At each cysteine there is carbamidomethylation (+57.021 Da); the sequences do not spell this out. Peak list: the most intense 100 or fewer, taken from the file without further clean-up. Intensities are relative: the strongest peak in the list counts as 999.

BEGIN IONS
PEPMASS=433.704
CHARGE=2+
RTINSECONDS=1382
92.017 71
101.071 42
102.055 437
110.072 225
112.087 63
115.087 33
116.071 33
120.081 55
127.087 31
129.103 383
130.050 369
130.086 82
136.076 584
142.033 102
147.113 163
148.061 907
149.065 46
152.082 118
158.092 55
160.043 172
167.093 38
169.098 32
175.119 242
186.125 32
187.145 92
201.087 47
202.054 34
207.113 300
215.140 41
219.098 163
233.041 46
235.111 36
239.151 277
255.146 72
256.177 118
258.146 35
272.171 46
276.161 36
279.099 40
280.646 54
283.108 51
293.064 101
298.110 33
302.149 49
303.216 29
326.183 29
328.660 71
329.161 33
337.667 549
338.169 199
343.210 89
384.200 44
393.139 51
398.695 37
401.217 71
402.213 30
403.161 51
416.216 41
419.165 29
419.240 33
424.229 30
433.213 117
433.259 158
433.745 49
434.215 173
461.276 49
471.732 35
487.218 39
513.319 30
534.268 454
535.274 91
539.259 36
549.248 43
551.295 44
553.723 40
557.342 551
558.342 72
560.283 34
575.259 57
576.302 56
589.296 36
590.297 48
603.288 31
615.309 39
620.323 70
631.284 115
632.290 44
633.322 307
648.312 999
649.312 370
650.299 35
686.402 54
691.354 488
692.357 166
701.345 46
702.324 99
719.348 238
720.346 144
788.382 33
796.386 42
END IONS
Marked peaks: 148.061 -> y1 +E, 219.098 -> y2 +A, 256.177 -> b2 +VR, 419.240 -> b3 +Y, 534.268 -> b4 +D, 648.312 -> b5 +N, 719.348 -> b6 +A, 130.050 -> y1-H2O, 201.087 -> y2-H2O, 239.151 -> b2-NH3, 402.213 -> b3-NH3, 631.284 -> b5-NH3, 701.345 -> b6-H2O, 702.324 -> b6-NH3, 691.354 -> a6, 393.139 -> internal YDN, 102.055 -> Imm-E, 112.087 -> Imm-R-NH3, 136.076 -> Imm-Y, 149.065 -> y1 iso1, 535.274 -> b4 iso1, 632.290 -> b5-NH3 iso1, 649.312 -> b5 iso1, 692.357 -> a6 iso1, 720.346 -> b6 iso1
Interpretation: VRYDNAE
Probability: 0.95
Mods: none; Intensity explained: 49%; Cleavages seen: 5 of 6; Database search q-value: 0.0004; Protein: Chromo domain-containing protein (101740470, U3U9V0); Residues: 270-276; Taxon: Bombyx mori; Measured neutral mass: 865.393 Da

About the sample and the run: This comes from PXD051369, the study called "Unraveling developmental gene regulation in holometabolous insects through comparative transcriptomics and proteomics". Sampled organism(s): Bombyx mori. Sample details: material: whole animal; time: pupa, day 3 post-pupation; stage: pupa. Proteins were cut into peptides with trypsin. Run on Orbitrap Exploris 480, fragmented with HCD.